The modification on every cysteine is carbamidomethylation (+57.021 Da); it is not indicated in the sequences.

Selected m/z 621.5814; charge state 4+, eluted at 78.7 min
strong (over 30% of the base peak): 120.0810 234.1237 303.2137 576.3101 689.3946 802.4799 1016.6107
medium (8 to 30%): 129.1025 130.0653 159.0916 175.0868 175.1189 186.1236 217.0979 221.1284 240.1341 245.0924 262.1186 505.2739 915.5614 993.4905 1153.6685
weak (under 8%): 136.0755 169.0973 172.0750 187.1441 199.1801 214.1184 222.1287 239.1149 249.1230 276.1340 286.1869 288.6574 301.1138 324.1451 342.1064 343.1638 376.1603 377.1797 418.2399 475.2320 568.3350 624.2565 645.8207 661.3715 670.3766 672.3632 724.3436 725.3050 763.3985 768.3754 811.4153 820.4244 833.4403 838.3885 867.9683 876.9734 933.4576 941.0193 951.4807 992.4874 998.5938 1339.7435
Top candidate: NFNVQKINGEWHTIILASDKR (99%)
Modifications: none
Molecular formula: C111H175N33O32
Monoisotopic mass: 2482.3081 Da
Explained intensity: 75%
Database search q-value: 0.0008
Precursor neutral mass: 2482.296 Da
Labelled peaks:
mz,ion
175.1189,y1
303.2137,y2
418.2399,y3
505.2739,y4
169.0973,y4^3
576.3101,y5
288.6574,y5^2
689.3946,y6
802.4799,y7
915.5614,y8
1016.6107,y9
1153.6685,y10
1339.7435,y11
670.3766,y11^2
820.4244,y14^2
876.9734,y15^2
941.0193,y16^2
262.1186,b2
376.1603,b3
475.2320,b4
286.1869,y2-NH3
672.3632,y6-NH3
998.5938,y9-H2O
568.3350,y10-H2O^2
661.3715,y11-H2O^2
867.9683,y15-H2O^2
245.0924,b2-NH3
234.1237,a2
186.1236,internal NV-CO
214.1184,internal NV
239.1149,internal HT
301.1138,internal NGE
324.1451,internal WH
120.0810,imm F
159.0916,imm W

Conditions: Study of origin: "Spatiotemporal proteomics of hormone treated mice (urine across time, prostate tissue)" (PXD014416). The sample was prepared from Mus musculus. Recorded for this sample: material: urine; treatment: untreated (before hormone pellet); time: 0 weeks. Protease used: trypsin. Setup: Q Exactive, HCD.